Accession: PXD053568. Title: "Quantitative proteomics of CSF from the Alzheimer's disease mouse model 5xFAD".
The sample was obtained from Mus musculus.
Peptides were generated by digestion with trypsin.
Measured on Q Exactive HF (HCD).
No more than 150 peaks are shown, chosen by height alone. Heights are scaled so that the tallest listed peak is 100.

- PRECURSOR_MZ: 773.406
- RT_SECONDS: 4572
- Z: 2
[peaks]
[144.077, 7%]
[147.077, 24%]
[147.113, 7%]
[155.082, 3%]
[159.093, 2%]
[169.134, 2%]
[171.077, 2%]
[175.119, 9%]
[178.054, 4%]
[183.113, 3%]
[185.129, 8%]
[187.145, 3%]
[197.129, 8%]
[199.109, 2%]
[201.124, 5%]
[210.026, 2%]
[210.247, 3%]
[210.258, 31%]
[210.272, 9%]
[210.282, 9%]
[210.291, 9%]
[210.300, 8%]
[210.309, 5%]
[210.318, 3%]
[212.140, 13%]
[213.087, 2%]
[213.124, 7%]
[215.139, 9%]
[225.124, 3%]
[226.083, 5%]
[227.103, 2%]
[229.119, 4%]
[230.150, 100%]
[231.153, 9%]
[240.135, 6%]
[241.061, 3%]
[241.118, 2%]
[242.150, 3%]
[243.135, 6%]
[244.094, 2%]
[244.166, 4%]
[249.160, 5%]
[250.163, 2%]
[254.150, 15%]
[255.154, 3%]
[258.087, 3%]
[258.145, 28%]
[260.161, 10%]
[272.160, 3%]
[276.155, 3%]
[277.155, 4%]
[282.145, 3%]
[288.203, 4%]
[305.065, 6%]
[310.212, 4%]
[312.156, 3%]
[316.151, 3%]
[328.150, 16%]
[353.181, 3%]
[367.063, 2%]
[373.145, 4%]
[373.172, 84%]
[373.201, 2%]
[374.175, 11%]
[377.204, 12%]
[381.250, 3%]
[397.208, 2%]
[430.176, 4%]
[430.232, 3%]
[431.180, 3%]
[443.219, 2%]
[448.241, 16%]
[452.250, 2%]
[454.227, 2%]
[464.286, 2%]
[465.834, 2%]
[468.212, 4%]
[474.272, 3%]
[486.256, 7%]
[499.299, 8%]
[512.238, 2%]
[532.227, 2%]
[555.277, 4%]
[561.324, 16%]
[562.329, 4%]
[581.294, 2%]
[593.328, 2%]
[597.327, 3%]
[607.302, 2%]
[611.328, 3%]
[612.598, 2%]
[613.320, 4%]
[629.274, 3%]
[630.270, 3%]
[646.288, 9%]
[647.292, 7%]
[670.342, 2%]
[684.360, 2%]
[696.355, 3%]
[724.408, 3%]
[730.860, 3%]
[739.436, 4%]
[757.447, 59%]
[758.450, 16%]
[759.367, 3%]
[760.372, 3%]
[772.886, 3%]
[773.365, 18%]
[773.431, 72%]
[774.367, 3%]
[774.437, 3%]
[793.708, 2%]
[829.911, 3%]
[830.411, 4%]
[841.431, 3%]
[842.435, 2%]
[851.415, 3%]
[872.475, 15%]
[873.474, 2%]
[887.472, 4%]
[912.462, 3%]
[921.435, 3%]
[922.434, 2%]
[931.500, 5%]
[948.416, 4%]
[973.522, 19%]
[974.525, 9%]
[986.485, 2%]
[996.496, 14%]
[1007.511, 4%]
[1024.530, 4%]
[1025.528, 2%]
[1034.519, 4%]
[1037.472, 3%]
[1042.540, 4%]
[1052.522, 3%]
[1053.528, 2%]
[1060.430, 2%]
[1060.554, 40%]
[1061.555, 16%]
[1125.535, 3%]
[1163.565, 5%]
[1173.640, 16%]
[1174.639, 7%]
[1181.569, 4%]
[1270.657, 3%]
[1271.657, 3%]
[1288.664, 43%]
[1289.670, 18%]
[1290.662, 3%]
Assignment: (+57.02)-SLDLSTDPVLATEK
Confidence in the match: 70%
Alternative assignments: other (confidence 30%)
Peaks accounted for: 147.113 [y1] | 276.155 [y2] | 377.204 [y3] | 448.241 [y4] | 561.324 [y5] | 757.447 [y7] | 872.475 [y8] | 973.522 [y9] | 1060.554 [y10] | 1173.640 [y11] | 1288.664 [y12] | 258.145 [b2] | 373.172 [b3] | 486.256 [b4] | 1270.657 [b12] | 430.232 [y4-H2O] | 739.436 [y7-H2O] | 1042.540 [y10-H2O] | 240.135 [b2-H2O] | 555.277 [b5-H2O] | 230.150 [a2] | 169.134 [PV-CO internal] | 183.113 [LS-H2O internal] | 185.129 [LA internal] | 197.129 [PV internal] | 201.124 [LS internal] | 213.087 [DP internal] | 229.119 [LD internal] | 310.212 [PVL internal] | 312.156 [DPV internal] | 316.151 [DLS internal] | 381.250 [PVLA internal] | 231.153 [a2 isotope] | 374.175 [b3 isotope] | 562.329 [y5 isotope] | 758.450 [y7 isotope] | 873.474 [y8 isotope] | 974.525 [y9 isotope] | 1061.555 [y10 isotope] | 1174.639 [y11 isotope] | 1271.657 [b12 isotope] | 1289.670 [y12 isotope] | 1290.662 [y12 2nd isotope]